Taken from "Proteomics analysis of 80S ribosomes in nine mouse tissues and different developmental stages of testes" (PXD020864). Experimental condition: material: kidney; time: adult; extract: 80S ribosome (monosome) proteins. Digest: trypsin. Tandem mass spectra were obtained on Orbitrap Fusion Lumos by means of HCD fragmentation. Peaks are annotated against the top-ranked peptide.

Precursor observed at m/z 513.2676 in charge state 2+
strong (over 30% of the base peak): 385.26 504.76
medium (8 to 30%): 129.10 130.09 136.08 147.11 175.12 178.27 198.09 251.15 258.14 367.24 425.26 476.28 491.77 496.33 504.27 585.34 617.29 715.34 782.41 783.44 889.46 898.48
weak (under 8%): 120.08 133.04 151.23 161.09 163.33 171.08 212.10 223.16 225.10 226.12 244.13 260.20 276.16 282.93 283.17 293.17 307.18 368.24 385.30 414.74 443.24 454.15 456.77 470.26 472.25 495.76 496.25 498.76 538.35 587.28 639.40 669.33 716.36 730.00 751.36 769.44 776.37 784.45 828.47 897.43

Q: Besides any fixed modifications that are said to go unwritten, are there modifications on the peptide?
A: Yes, modified as follows: oxidation on M4.

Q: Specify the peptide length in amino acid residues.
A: Residues: 8.

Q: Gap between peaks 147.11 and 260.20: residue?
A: Observed 113.09, residue mass 113.08, matched to leucine or isoleucine (L/I).

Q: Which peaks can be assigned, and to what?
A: 147.11 y1; 260.20 y2; 669.33 y5; 782.41 y6; 897.43 y7; 244.13 b2; 129.10 y1-H2O; 130.09 y1-NH3; 226.12 b2-H2O; 504.27 precursor-H2O 2+; 504.76 precursor-NH3 2+; 120.08 imm. F

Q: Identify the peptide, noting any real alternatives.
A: KDIM(ox)DFLK (secure, 98%)